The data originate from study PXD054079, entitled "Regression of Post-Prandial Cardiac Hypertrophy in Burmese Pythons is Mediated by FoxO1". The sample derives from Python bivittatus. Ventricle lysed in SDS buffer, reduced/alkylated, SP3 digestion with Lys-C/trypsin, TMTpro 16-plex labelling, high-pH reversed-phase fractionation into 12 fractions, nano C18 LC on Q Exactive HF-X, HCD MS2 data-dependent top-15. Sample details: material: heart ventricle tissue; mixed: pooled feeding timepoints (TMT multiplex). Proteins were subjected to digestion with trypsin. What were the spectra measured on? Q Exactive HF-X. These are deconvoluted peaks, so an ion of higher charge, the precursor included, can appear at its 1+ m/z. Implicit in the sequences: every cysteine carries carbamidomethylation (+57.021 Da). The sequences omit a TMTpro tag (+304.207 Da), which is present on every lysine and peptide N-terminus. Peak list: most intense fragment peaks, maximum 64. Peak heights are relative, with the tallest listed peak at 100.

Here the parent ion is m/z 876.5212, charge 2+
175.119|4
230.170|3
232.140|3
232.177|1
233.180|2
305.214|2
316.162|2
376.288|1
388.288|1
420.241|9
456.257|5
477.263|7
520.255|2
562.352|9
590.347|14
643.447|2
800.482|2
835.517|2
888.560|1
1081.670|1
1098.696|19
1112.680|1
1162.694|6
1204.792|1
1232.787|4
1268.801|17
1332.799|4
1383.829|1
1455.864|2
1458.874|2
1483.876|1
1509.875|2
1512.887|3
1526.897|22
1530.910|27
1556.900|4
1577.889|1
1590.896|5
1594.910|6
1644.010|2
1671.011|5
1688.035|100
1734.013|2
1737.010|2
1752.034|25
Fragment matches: 175.119: y1; 305.214: cleaved tag; 420.241: b1; 456.257: y4-CH4SO; 477.263: b2; 520.255: y4; 562.352: a3; 590.347: b3; 800.482: b5; 888.560: y5-CH4SO; 1098.696: y7-CH4SO; 1162.694: y7; 1204.792: a6; 1232.787: b6; 1268.801: y9-CH4SO; 1332.799: y9; 1752.034: precursor
Best match: DGIPLKPTM(ox)R (very strong, 99%)
Molecular formula: C65[13C]14H136N16[15N]4O21S
Calculated monoisotopic mass: 1751.0261 Da
Backbone bonds with an ion: 6 of 9
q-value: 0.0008
Species: Python bivittatus